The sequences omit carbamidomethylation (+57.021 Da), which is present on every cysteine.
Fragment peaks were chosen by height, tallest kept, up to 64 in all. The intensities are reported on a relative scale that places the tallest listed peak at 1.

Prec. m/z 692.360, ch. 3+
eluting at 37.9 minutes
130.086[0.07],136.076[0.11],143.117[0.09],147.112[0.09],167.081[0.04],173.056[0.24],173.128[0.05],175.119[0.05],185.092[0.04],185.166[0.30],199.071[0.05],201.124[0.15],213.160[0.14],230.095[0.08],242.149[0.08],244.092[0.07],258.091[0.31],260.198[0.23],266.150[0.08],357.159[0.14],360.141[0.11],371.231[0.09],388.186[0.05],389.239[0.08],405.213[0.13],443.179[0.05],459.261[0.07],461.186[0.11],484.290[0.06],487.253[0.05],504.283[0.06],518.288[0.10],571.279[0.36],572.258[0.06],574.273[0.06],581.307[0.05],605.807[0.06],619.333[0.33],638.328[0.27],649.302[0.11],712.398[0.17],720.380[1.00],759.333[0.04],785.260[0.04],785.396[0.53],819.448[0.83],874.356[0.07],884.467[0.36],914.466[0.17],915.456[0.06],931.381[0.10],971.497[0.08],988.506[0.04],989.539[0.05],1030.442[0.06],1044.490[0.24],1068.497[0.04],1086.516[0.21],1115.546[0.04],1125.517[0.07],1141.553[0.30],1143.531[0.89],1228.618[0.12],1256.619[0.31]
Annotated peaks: y(1) (147.112); y(2) (260.198); y(3) (389.239); y(4) (518.288); y(5) (619.333); y(6) (720.380); y(7) (819.448); y(9) (989.539); y(11)^2+ (581.307); b(2) (213.160); b(4) (484.290); b(6) (712.398); b(8) (914.466); b(9) (971.497); b(10) (1086.516); b(11) (1143.531); b(11)^2+ (572.258); b(12) (1256.619); y(1)-NH3 (130.086); y(3)-H2O (371.231); b(10)-H2O (1068.497); b(11)-H2O (1125.517); a(2) (185.166); a(12) (1228.618); internal DG (173.056); internal VT-CO (173.128); internal VT (201.124); internal TEE (360.141); internal TTEE (461.186)
Candidate sequences:
#1 IVDRIDSDGDGLVTTEELK 99%
Chemical formula: C87H147N23O35
Theoretical neutral mass: 2074.0430 Da
Bonds covered: 14 of 18
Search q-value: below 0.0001
Protein match: Reticulocalbin-1 (Rcn1, Q05186)
Species: Mus musculus
Measured neutral mass: 2074.058 Da
Residues the ladder does not order: I1-V2, D3-R4, I5-D6, S7-D8

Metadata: The material is from Mus musculus. The protease used was trypsin. Instrument used: Q Exactive. Fragmentation used: HCD.